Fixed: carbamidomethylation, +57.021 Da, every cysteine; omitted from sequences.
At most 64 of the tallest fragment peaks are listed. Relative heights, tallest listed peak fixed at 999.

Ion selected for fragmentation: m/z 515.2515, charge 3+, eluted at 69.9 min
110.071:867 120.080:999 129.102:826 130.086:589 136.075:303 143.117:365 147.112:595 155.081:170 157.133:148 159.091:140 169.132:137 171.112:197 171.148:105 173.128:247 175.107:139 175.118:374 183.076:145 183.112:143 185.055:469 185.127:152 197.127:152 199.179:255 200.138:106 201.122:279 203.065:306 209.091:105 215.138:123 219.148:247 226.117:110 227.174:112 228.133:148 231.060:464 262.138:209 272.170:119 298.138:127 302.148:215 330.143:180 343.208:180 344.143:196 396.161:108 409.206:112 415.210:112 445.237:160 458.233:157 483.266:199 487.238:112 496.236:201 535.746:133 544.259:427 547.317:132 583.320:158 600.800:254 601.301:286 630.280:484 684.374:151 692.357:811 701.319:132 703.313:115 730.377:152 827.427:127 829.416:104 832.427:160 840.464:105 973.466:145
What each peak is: 147.11: y1; 262.14: y2; 409.21: y3; 496.24: y4; 692.36: y6; 829.42: y7; 415.21: y7(2+); 973.47: y9; 487.24: y9(2+); 544.26: y10(2+); 600.80: y11(2+); 231.06: b2; 344.14: b3; 129.10: y1-18; 130.09: y1-17; 535.75: y10-17(2+); 203.07: a2; 169.13: internal PV-28; 197.13: internal PV; 199.18: internal IL-28; 200.14: internal LN-28; 227.17: internal IL; 228.13: internal LN; 396.16: internal NGSH; 110.07: imm. H; 120.08: imm. F; 601.30: y11(2+)+i
What it could be:
1. DDILNGSHPVSFDK (99%)
Modifications: none
Monoisotopic mass: 1542.7314 Da
Mass error: +0.8 ppm
Explained intensity: 56%
Backbone bonds with an ion: 10 of 13
Observed mass: 1542.733 Da
Order taken from the database: G6-S7, P9-V10

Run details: Origin (species): Sparus aurata. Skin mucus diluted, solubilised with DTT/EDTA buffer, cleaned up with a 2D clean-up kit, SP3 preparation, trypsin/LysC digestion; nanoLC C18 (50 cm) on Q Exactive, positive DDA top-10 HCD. Sample details: material: skin mucus; treatment: hypoxia. The proteins were cleaved with trypsin. The data come from Q Exactive.